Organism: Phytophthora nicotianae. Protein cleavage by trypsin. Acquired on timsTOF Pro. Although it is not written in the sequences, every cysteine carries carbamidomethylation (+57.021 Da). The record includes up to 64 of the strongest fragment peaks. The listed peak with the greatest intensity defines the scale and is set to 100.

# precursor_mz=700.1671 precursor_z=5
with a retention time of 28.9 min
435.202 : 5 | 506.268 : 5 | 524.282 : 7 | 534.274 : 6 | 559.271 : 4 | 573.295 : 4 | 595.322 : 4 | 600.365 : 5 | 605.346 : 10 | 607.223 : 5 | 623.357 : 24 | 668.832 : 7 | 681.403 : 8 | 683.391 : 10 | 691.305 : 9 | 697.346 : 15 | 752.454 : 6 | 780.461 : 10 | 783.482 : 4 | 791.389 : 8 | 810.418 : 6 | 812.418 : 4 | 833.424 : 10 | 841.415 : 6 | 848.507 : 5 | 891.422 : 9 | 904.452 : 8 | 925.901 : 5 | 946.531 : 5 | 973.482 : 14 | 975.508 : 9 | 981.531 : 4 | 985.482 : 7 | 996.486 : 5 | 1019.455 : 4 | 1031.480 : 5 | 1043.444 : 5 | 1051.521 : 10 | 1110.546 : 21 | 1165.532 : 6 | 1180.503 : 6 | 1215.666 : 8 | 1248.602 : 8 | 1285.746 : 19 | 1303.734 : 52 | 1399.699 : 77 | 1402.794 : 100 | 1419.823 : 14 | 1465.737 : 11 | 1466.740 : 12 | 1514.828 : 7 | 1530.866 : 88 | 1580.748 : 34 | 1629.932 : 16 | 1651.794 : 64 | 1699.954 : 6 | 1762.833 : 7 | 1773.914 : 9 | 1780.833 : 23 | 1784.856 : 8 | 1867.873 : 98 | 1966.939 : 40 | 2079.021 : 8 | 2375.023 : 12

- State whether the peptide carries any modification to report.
  No, there is none to report.

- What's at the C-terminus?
  K, lysine.

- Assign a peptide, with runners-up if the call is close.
  * VSVHTVPKPTVSAVQVSEADANAVHYIYVCQK [firm, 99%]

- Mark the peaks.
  {"1402.794": "b14+", "1867.873": "y16+", "1530.866": "b15+", "1651.794": "y14+", "1303.734": "b13+", "1966.939": "y17+", "1580.748": "y13+", "623.357": "b6+", "1780.833": "y15+", "1110.546": "y8+", "1285.746": "b13-H2O+", "1629.932": "b16+", "697.346": "y5+", "973.482": "y7+", "1466.740": "y12+ isotope", "1465.737": "y12+", "605.346": "b6-H2O+", "1215.666": "b12-NH3+", "1762.833": "y15-H2O+", "524.282": "b5+", "810.418": "y6+", "534.274": "y4+", "1699.954": "b17-NH3+", "435.202": "y3+", "848.507": "b8+", "506.268": "b5-H2O+"}

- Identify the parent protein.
  Methyltransferase protein 13 (AM587_10002825, W2HLM7), residues 170 to 201; the same sequence is also encoded elsewhere (other genes: 1).

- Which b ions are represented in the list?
  b5, b6, b8, b13, b14, b15 and b16.